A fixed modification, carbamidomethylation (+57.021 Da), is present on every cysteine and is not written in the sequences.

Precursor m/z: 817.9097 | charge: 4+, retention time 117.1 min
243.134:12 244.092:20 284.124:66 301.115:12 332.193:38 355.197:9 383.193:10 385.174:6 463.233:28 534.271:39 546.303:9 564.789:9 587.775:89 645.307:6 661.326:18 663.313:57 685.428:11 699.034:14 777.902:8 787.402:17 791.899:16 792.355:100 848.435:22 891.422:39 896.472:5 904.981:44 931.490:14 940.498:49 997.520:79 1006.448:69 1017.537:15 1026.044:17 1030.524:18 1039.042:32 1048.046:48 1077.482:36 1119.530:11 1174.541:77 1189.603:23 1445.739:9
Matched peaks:
ion	m/z
y3 +GQK	332.193
y4 +M	463.233
y5 +A	534.271
y6 +E	663.313
y7 +E	792.355
y8 +V	891.422
y9 +D	1006.448
y10 +A	1077.482
y11 +P	1174.541
y11 2+	587.775
b2 +NE	244.092
b3 +G	301.115
b8	931.490
b13	1445.739
b14 2+ +H	791.899
b15 2+ +L	848.435
b16 2+ +L	904.981
b17 2+ +A	940.498
b18 2+ +N	997.520
b19 2+ +T	1048.046
b19 3+	699.034
b22 2+ +PAD	1189.603
y6-H2O	645.307
b10-H2O 2+	564.789
b16-NH3 2+	896.472
b19-H2O 2+	1039.042
int EL	243.134
int PAD	284.124
int PADV	383.193
int TPAD	385.174
Best hit: NEGFKELLNTLADHLLANTPADVEEAMGQK
Confidence: confident, 99%
Alternative assignments: n/a
Formula: C141H226N38O49S
Matched intensity: 89%
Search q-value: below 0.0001

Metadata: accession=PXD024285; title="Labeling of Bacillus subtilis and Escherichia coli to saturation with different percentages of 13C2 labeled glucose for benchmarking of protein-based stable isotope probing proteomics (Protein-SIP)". Species in the dataset: Escherichia coli and Bacillus subtilis subsp. subtilis 6051-HGW. Recorded for this sample: strain: ATCC 6051; material: cells; medium: Bacillus minimal medium with glucose; treatment: glucose-2-13C labeling; dose: 0% 13C2 glucose (natural abundance). Digestion: trypsin. Setup: Q Exactive Plus, HCD.